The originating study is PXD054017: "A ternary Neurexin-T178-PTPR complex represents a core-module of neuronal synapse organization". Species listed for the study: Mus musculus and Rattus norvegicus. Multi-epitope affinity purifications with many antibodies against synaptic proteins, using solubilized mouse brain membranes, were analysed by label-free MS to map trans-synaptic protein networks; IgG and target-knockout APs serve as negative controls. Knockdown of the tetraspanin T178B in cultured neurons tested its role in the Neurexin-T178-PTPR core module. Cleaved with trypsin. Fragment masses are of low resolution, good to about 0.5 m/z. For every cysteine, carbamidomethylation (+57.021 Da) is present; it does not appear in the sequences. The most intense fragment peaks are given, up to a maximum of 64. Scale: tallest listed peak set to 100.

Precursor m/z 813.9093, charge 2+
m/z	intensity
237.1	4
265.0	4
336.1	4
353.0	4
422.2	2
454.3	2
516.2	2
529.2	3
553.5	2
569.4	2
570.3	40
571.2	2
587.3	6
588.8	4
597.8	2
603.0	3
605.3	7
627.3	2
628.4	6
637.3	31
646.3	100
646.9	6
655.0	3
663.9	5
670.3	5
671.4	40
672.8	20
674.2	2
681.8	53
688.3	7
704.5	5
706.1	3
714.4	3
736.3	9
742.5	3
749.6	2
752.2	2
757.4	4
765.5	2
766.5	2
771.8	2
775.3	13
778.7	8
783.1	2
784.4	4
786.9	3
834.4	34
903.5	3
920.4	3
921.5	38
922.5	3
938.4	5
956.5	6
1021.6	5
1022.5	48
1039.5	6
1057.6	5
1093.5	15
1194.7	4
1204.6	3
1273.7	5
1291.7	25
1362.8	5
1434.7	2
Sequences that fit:
1) TYAPTATSYTPNLAR (very high, 99%)
Molecular formula: C72H111N19O24; Calculated mass: 1625.8049 Da; Share of listed intensity explained: 82%; Bond coverage: 9 of 14; Protein match: Gamma-aminobutyric acid receptor subunit alpha-1 (Gabra1, P62812); Neutral mass: 1625.804 Da; Residues the ladder does not order: T1-Y2, P11-R15
Labelled peaks: 237.1 is a2; 265.0 is b2; 336.1 is b3; 516.2 is b5-18; 570.3 is y5; 571.2 is y5 iso1; 587.3 is b6-18; 597.8 is y11(2+); 605.3 is b6; 637.3 is y12-18(2+); 646.3 is y12(2+); 671.4 is y6; 672.8 is y13-18(2+); 681.8 is y13(2+); 688.3 is b7-18; 775.3 is b8-18; 834.4 is y7; 903.5 is y8-18; 921.5 is y8; 922.5 is y8 iso1; 938.4 is b9-18; 956.5 is b9; 1022.5 is y9; 1039.5 is b10-18; 1057.6 is b10; 1093.5 is y10; 1194.7 is y11; 1273.7 is y12-18; 1291.7 is y12; 1362.8 is y13; 1434.7 is b14-18